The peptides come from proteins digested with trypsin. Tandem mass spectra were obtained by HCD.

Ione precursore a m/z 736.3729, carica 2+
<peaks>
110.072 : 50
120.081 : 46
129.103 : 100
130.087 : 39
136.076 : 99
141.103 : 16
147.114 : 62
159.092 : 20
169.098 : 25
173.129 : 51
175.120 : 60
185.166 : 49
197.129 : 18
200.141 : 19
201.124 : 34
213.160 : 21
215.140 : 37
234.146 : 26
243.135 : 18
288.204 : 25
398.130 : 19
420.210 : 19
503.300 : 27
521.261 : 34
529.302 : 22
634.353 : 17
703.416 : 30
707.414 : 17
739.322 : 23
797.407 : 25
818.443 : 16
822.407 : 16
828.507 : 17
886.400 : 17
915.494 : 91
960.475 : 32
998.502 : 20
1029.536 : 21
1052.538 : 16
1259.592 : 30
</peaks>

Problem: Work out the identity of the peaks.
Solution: 175.120: y1, 503.300: y5, 703.416: y7, 818.443: y8, 915.494: y9, 1029.536: y10, 1259.592: y12, 213.160: b2, 185.166: a2

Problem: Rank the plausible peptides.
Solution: {"VLDDNPDSISAAVR": "very high"}

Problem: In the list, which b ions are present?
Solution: b2.

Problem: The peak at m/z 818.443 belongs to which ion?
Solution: The signal at m/z 818.443 is annotated y8: the last 8 residues (DSISAAVR), charge 1+.

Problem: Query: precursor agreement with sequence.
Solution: From the calculated m/z, 736.3730, an error of -0.1 ppm follows.

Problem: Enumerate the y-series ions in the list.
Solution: y1, y5, y7, y8, y9, y10 and y12.